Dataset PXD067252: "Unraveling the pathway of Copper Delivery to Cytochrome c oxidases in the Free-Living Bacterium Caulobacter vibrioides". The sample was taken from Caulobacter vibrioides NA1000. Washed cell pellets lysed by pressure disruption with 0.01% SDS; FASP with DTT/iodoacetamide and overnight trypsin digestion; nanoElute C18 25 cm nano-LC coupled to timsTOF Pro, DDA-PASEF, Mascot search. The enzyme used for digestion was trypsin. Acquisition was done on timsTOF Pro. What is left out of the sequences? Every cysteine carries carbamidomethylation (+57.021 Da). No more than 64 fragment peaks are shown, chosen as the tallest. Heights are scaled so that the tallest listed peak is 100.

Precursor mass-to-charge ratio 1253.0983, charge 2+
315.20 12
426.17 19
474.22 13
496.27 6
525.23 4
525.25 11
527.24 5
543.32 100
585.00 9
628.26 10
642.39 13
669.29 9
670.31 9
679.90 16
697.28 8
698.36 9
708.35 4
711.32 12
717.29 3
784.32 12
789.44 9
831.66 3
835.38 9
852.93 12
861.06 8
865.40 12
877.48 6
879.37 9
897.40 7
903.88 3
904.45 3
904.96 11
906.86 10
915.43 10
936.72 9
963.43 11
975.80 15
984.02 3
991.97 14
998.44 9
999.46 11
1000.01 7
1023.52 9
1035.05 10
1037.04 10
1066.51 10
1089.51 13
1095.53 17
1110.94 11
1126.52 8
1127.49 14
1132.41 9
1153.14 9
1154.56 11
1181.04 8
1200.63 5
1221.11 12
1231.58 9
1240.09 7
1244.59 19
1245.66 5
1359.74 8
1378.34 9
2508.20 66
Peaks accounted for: b3 at 426.17; b4 at 525.23; y5 at 543.32; y6 at 642.39; a6 at 669.29; b6 at 697.28; b7 at 784.32; y7 at 789.44; y16-NH3++ at 852.93; b8-H2O at 879.37; b8 at 897.40; y17++ at 904.96; b9 at 998.44; y9 at 1023.52; b11 at 1126.52; prec-CH4SO++ at 1221.11; prec-NH3++ at 1244.59
Candidate: DYFVGDSLTGADIQM[+15.9949]SFVPEVAK - almost certain, 99%
Modifications: oxidation on M15
Molecular formula: C112H169N25O38S
Mass error: +1.6 ppm
Intensity explained: 36%
Cleavages seen: 11 of 22
Protein's organism: Caulobacter vibrioides